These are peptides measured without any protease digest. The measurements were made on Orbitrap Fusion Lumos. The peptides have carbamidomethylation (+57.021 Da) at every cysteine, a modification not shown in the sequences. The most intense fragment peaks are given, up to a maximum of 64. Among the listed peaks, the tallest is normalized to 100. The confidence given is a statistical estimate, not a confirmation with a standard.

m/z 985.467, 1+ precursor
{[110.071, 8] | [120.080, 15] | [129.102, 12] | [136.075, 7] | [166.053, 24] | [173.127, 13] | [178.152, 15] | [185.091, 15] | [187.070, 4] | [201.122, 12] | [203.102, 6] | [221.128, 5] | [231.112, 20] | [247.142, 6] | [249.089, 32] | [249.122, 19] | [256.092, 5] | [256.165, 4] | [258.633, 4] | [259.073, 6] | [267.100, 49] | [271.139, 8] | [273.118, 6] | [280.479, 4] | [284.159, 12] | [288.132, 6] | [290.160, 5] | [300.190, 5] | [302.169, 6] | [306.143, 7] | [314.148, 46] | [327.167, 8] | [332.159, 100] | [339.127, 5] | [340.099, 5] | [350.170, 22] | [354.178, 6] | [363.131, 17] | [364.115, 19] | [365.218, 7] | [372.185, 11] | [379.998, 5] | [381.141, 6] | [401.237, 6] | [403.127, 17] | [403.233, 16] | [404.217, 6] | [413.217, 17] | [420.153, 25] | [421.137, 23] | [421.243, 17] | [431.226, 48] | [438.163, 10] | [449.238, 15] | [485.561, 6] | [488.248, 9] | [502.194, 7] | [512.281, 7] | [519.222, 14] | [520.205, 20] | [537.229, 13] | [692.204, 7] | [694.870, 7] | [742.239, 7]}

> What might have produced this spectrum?
FTTVVGNTM[Oxidation]
Probability: 99%

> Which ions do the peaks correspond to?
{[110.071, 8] unassigned | [120.080, 15] imm F | [129.102, 12] unassigned | [136.075, 7] unassigned | [166.053, 24] y1+ | [173.127, 13] unassigned | [178.152, 15] unassigned | [185.091, 15] unassigned | [187.070, 4] unassigned | [201.122, 12] unassigned | [203.102, 6] y2-CH4SO+ | [221.128, 5] a2+ | [231.112, 20] unassigned | [247.142, 6] unassigned | [249.089, 32] y2-H2O+ | [249.122, 19] b2+ | [256.092, 5] unassigned | [256.165, 4] int VVG | [258.633, 4] unassigned | [259.073, 6] unassigned | [267.100, 49] y2+ | [271.139, 8] int VGN | [273.118, 6] int GNT | [280.479, 4] unassigned | [284.159, 12] int TTV-H2O | [288.132, 6] unassigned | [290.160, 5] unassigned | [300.190, 5] int TVV | [302.169, 6] int TTV | [306.143, 7] unassigned | [314.148, 46] unassigned | [327.167, 8] unassigned | [332.159, 100] unassigned | [339.127, 5] unassigned | [340.099, 5] unassigned | [350.170, 22] b3+ | [354.178, 6] unassigned | [363.131, 17] y3-H2O+ | [364.115, 19] unassigned | [365.218, 7] unassigned | [372.185, 11] int VGNT | [379.998, 5] unassigned | [381.141, 6] y3+ | [401.237, 6] int TTVV | [403.127, 17] unassigned | [403.233, 16] unassigned | [404.217, 6] unassigned | [413.217, 17] unassigned | [420.153, 25] y4-H2O+ | [421.137, 23] y4-NH3+ | [421.243, 17] a4+ | [431.226, 48] b4-H2O+ | [438.163, 10] y4+ | [449.238, 15] b4+ | [485.561, 6] unassigned | [488.248, 9] unassigned | [502.194, 7] unassigned | [512.281, 7] unassigned | [519.222, 14] y5-H2O+ | [520.205, 20] y5-NH3+ | [537.229, 13] y5+ | [692.204, 7] unassigned | [694.870, 7] unassigned | [742.239, 7] unassigned}

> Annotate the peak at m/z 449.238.
The signal at m/z 449.238 is annotated b4+: the first 4 residues (FTTV), charge 1+.

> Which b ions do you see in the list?
b2, b3 and b4.